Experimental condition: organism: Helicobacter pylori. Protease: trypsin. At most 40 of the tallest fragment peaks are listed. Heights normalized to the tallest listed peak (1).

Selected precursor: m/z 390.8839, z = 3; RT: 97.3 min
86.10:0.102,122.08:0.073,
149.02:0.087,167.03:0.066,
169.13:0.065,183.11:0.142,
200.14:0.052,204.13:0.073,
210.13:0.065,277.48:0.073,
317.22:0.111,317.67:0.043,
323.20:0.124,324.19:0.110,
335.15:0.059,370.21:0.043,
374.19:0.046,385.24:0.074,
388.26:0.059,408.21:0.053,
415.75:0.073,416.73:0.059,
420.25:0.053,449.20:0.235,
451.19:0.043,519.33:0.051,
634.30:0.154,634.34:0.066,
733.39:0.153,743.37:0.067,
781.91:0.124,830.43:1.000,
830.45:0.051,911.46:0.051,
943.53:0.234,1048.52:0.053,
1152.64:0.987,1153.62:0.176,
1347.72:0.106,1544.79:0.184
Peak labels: 335.15 is y2+, 449.20 is y3+, 634.30 is y4+, 317.67 is y4++, 733.39 is y5+, 830.43 is y6+, 277.48 is y6+++, 943.53 is y7+, 210.13 is b2-H2O+, 323.20 is b3-H2O+, 324.19 is b3-NH3+, 420.25 is b4-H2O+, 519.33 is b5-H2O+, 200.14 is a2+, 86.10 is immonium L/I
Rank 1: QVLPVK(cam)NC(cam)R
Reliability: strong
Modified residues: carbamidomethylation on K6 and carbamidomethylation on C8 | Elemental formula: C49H87N17O14S | Error: -3.4 ppm | Bond coverage: 6 of 8 | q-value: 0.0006 | Species: Helicobacter pylori | Precursor neutral mass: 1169.630 Da